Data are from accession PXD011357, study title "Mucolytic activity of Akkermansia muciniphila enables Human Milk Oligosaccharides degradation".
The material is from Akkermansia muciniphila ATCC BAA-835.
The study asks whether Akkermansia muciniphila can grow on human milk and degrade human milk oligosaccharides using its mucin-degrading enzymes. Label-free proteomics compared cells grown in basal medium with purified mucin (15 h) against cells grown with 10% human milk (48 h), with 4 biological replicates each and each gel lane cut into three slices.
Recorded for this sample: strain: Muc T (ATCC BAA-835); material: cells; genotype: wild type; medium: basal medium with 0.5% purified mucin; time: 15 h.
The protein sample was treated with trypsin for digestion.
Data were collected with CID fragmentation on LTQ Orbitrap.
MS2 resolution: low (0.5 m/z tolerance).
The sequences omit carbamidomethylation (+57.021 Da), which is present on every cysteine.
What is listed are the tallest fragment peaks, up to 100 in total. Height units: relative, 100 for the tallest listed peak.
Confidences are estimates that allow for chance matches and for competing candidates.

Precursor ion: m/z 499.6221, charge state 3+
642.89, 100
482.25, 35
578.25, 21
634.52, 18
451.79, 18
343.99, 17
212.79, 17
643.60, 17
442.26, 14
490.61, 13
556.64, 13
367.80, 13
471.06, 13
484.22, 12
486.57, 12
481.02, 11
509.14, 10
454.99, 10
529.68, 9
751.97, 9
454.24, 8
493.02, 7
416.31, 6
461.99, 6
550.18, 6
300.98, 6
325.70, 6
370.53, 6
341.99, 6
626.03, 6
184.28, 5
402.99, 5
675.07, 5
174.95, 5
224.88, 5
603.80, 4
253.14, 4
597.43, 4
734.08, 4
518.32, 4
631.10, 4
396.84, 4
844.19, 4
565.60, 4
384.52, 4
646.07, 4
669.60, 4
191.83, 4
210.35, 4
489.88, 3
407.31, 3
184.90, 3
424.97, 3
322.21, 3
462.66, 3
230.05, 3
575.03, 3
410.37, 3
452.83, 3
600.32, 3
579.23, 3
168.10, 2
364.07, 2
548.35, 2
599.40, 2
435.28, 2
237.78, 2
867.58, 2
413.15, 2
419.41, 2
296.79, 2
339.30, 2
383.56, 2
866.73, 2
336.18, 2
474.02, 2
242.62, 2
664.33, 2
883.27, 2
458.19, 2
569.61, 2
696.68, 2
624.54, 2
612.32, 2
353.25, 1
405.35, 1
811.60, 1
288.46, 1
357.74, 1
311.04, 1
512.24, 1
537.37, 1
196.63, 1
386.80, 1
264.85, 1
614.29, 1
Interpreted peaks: 212.79 -> y3^2+ | 481.02 -> b9^2+ | 484.22 -> a5 or y8-H2O^2+ | 578.25 -> y10^2+ | 634.52 -> y5 or y11-NH3^2+ | 642.89 -> y11^2+
Putative IDs:
1. LVEGITLHPIYNK (confidence 0.90)
Chemical formula: C70H113N17O19
Explained intensity: 29%
Backbone bonds with an ion: 4 of 12
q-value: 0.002
Source protein: Methylmalonyl-CoA mutase (Amuc_1984, B2UNS9)
Residues: 46-58
Stretches of unproven order: L1-V2, G4-P9, Y11-K13